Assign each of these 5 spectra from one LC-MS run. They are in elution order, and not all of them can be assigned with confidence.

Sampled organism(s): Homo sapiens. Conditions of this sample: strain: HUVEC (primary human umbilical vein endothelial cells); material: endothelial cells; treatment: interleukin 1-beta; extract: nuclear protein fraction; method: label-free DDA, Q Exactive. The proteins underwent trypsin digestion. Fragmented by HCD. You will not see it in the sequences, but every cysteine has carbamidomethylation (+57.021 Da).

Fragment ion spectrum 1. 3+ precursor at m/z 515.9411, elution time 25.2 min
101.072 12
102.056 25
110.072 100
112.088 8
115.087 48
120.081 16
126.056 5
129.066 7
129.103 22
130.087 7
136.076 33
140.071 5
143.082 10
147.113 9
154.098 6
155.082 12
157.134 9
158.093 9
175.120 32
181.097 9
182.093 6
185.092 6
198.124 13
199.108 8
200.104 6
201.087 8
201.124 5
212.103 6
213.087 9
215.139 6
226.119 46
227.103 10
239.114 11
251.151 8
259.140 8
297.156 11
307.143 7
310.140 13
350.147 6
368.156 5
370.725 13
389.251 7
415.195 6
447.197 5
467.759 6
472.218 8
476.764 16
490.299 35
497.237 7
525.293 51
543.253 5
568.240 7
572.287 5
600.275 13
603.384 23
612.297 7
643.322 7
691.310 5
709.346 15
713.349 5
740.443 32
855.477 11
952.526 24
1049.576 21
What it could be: {"PQAAEPPDHLTITR": "very high"}
Formula: C67H108N20O22
Peak annotations: 101.072: imm(Q) | 102.056: imm(E) | 110.072: imm(H) | 112.088: imm(R-NH3) | 115.087: internal AA-CO | 143.082: internal AA | 158.093: y1-NH3 | 175.120: y1 | 185.092: internal PD-CO | 198.124: a2 | 199.108: internal EP-CO | 200.104: internal QA | 201.087: internal AE | 213.087: internal PD | 215.139: internal LT | 226.119: b2 | 227.103: internal EP | 251.151: internal HL | 259.140: y2-NH3 | 297.156: b3 | 310.140: internal PPD | 350.147: internal PDH | 370.725: y6^2+ | 389.251: y3 | 447.197: internal PPDH | 467.759: y8-H2O^2+ | 472.218: b9^2+ | 476.764: y8^2+ | 490.299: y4 | 497.237: b5 | 525.293: y9^2+ | 603.384: y5 | 740.443: y6 | 855.477: y7 | 952.526: y8 | 1049.576: y9

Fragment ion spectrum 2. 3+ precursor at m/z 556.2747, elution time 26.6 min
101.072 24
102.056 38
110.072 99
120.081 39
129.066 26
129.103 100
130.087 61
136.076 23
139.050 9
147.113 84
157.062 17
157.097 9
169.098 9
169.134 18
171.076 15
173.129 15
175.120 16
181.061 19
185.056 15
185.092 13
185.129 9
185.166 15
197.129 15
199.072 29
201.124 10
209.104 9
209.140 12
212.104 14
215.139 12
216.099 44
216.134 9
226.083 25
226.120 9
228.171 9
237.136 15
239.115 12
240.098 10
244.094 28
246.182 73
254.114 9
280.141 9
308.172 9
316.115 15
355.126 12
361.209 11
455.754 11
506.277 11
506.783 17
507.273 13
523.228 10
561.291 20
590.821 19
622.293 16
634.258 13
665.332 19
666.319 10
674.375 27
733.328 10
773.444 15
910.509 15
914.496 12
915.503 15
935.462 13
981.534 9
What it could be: {"NEQN[+0.9840]GAAAHVIAEDVK": "moderate", "NEQNGAAAHVIAEDVK picked at isotope +1": "very low", "NEQ[+0.9840]NGAAAHVIAEDVK": "very low"}
Peak annotations (first sequence): 101.072: imm(Q) | 102.056: imm(E) | 110.072: imm(H) | 129.066: internal GA | 129.103: y1-H2O | 130.087: y1-NH3 | 147.113: y1 | 185.129: internal IA | 209.104: internal AH | 209.140: internal HV-CO | 216.099: a2 | 226.083: b2-H2O | 228.171: y2-H2O | 237.136: internal HV | 244.094: b2 | 246.182: y2 | 280.141: internal AAH | 308.172: internal AHV | 316.115: internal AED | 355.126: b3-NH3 | 361.209: y3 | 455.754: y8^2+ | 561.291: y5 | 590.821: y12^2+ | 674.375: y6 | 773.444: y7 | 910.509: y8 | 981.534: y9

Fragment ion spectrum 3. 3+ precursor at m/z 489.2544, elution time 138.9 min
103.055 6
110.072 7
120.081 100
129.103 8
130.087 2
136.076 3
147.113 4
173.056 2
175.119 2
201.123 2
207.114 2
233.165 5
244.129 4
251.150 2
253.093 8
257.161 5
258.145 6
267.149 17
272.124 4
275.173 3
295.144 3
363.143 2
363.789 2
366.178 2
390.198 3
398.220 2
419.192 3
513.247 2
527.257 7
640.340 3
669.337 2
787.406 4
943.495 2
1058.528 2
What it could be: {"FFLN[+0.9840]GVFIHDQK": "very high"}
Formula: C71H100N16O18
Peak annotations: 110.072: imm(H) | 120.081: imm(F) | 129.103: y1-H2O | 130.087: y1-NH3 | 147.113: y1 | 173.056: internal N[+0.9840]G | 251.150: internal IH | 253.093: internal HD | 257.161: y2-H2O | 258.145: y2-NH3 | 267.149: a2 | 272.124: internal N[+0.9840]GV | 275.173: y2 | 295.144: b2 | 366.178: internal IHD | 390.198: y3 | 398.220: internal FIH | 419.192: internal N[+0.9840]GVF | 513.247: internal FIHD | 527.257: y4 | 640.340: y5 | 787.406: y6 | 943.495: y8 | 1058.528: y9

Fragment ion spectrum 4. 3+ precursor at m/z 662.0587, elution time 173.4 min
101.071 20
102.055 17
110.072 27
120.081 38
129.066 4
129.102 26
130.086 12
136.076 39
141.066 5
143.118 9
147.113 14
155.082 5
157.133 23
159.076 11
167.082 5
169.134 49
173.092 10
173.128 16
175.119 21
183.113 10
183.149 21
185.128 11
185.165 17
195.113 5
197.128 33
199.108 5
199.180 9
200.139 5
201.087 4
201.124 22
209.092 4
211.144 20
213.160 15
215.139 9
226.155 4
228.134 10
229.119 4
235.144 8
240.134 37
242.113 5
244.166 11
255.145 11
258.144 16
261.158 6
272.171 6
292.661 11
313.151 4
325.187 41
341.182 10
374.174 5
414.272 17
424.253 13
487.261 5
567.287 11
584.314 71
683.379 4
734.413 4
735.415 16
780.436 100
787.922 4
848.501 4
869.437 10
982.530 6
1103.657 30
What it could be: {"GTVVTPVQVPLLPVPSQPR": "very high"}
Formula: C91H154N24O25
Peak annotations: 101.071: imm(Q) | 141.066: b2-H2O | 159.076: b2 | 175.119: y1 | 240.134: b3-H2O | 255.145: y2-NH3 | 258.144: b3 | 272.171: y2 | 292.661: y5^2+ | 313.151: internal PSQ | 325.187: internal PVQ | 424.253: internal PVQV | 487.261: y4 | 567.287: y5-NH3 | 584.314: y5 | 683.379: y6 | 780.436: y7 | 1103.657: y10

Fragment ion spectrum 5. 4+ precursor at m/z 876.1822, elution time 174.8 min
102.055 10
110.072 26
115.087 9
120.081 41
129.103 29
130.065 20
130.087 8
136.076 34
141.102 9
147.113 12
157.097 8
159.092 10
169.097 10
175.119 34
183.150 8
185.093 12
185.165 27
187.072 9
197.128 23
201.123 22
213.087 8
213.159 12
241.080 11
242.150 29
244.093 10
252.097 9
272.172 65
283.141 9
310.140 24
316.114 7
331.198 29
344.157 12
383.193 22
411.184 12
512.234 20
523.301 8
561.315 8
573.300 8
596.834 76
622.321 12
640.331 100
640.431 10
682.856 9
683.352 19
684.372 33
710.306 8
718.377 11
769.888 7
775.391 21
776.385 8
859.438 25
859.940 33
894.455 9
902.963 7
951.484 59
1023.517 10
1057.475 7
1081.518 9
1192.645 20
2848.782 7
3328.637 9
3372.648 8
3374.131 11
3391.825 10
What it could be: {"AAVLSEELWGVGEDGSPSPANAGDAPTFPRPPGPR": "high"}
Formula: C154H233N43O51
Peak annotations: 102.055: imm(E) | 115.087: a2 | 120.081: imm(F) | 159.092: imm(W) | 175.119: y1 | 242.150: b3 | 244.093: internal AGD | 272.172: y2 | 283.141: internal PAN | 523.301: y5 | 561.315: y10^2+ | 573.300: y17^3+ | 596.834: y11^2+ | 682.856: y13^2+ | 718.377: y14^2+ | 775.391: y15^2+ | 859.438: y17^2+ | 859.940: y17^2+ isotope | 894.455: y18-NH3^2+ | 902.963: y18^2+ | 951.484: y19^2+ | 1023.517: y21^2+ | 1192.645: y11